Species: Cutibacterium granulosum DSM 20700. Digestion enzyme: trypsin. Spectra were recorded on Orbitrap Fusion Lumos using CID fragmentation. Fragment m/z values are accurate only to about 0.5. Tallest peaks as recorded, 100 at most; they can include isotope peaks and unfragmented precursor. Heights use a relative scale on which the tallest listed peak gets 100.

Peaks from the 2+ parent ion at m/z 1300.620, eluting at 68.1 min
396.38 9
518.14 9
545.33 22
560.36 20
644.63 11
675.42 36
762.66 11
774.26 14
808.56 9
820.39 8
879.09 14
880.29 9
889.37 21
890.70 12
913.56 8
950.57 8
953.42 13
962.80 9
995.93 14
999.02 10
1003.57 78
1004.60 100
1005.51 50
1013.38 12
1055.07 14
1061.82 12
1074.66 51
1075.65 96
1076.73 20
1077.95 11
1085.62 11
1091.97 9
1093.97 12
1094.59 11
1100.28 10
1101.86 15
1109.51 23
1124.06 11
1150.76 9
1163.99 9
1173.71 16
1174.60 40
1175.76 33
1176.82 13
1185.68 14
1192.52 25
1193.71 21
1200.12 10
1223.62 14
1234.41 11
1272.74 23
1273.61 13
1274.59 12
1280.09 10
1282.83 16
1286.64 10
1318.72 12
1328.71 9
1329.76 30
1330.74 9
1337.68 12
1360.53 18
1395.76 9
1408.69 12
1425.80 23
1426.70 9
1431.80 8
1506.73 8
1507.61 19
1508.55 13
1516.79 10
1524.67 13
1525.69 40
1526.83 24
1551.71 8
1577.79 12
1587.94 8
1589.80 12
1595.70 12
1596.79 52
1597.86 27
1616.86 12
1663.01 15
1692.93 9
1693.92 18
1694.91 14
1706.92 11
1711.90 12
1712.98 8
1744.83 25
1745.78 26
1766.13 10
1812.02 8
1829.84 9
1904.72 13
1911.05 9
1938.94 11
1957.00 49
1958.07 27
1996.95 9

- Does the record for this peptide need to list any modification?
  Yes. Reportable: carbamidomethylation on C6.

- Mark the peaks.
  560.36: y5
675.42: y6 +D
889.37: y8 +DV
1109.51: y10 +GY
1272.74: y11 +Y
1329.76: y12 +G
1616.86: y14 +TW
1744.83: y16 +GA
1957.00: y18 +PD
644.63: b6
913.56: b9 +PDG
1085.62: b11 +AT
1328.71: b13 +WG
1711.90: b16 +YGY
1938.94: y18-H2O
1693.92: b16-H2O
1273.61: y11 iso1
1330.74: y12 iso1
1694.91: b16-H2O iso1
1712.98: b16 iso1
1745.78: y16 iso1
1958.07: y18 iso1

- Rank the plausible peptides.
  LTGLVC[+57.0215]PDGATWGYGYDVDGNLTR, probability 90%

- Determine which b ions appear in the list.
  b6, b9, b11, b13 and b16.